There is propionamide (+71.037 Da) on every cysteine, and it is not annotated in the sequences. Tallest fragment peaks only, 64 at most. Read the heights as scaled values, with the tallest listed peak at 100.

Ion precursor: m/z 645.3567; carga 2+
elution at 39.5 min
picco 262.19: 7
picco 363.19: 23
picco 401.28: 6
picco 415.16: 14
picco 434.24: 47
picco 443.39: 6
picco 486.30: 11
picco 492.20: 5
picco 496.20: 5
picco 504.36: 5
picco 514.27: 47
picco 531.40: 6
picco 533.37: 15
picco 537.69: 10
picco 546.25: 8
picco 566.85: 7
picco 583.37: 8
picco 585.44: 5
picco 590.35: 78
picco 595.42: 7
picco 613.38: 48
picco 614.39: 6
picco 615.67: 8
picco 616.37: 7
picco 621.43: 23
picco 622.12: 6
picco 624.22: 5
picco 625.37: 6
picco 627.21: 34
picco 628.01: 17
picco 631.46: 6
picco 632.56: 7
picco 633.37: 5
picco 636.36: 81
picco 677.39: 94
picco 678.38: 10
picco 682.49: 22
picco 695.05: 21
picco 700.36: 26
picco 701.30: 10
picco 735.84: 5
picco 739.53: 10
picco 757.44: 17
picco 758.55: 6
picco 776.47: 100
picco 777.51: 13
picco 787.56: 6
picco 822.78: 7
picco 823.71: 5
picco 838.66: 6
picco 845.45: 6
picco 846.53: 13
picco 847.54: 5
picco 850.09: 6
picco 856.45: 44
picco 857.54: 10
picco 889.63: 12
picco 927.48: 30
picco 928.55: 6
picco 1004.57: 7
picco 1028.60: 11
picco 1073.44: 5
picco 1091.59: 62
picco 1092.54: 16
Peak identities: {"y2": 262.19, "y3": 363.19, "b4": 401.28, "y4": 434.24, "a5": 486.30, "b5-H2O": 496.20, "b5": 514.27, "y5": 533.37, "a6": 585.44, "y6": 590.35, "b6-H2O": 595.42, "b6": 613.38, "b6 13C": 614.39, "prec-H2O++": 636.36, "y7": 677.39, "y7 13C": 678.38, "b7-H2O": 682.49, "b7": 700.36, "b7 13C": 701.30, "b8": 757.44, "y8": 776.47, "y8 13C": 777.51, "b9": 856.45, "b9 13C": 857.54, "y9": 889.63, "b10": 927.48, "b10 13C": 928.55, "y10": 1004.57, "b11": 1028.60, "y11": 1091.59, "y11 13C": 1092.54}
Possible peptides:
  VVSDIVSGVATSR (confidence 0.99)
Molecular formula: C54H96N16O20; Calculated mass: 1288.6987 Da; Precursor mass error: +0.1 ppm; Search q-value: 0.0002; Measured neutral mass: 1288.699 Da

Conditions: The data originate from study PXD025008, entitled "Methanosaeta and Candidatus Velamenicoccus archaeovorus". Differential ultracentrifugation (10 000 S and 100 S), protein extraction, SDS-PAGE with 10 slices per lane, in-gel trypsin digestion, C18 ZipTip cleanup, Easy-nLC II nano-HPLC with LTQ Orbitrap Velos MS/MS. Recorded for this sample: run type: fraction series; organism: Methanosaeta and Candidatus Velamenicoccus archaeovorus (enrichment culture); material: cells; medium: methanogenic medium with limonene as carbon source; extract: 10 000 S pellet (10kS cells); fraction: gel slice 02. Peptides were generated by digestion with trypsin. For these measurements the instrument was LTQ Orbitrap Velos and fragmentation was done by CID. Fragments were measured at unit resolution, so match them within 0.5 m/z.